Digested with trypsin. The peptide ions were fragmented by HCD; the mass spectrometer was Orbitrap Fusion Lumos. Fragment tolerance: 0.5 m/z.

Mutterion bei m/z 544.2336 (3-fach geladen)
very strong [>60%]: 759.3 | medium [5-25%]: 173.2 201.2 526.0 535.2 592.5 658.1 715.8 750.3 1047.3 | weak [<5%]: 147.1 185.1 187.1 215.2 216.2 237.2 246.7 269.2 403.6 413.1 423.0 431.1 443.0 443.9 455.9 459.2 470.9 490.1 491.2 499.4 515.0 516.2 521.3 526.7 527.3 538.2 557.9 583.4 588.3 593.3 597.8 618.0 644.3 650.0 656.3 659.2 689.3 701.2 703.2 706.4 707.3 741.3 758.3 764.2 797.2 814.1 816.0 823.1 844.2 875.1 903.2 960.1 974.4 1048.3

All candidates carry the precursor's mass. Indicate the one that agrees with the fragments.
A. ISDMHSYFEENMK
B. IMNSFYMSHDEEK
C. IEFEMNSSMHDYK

Answer: A (ISDMHSYFEENMK). Series b and y, matched ions: 12 for A, 5 for B and 5 for C.

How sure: 99%
Fragment assignments: 650.0 [y5] | 797.2 [y6] | 960.1 [y7] | 1047.3 [y8] | 592.5 [y9(2+)] | 658.1 [y10(2+)] | 715.8 [y11(2+)] | 759.3 [y12(2+)] | 201.2 [b2] | 750.3 [y12-H2O(2+)] | 538.2 [p-H2O(3+)] | 1048.3 [y8 iso1]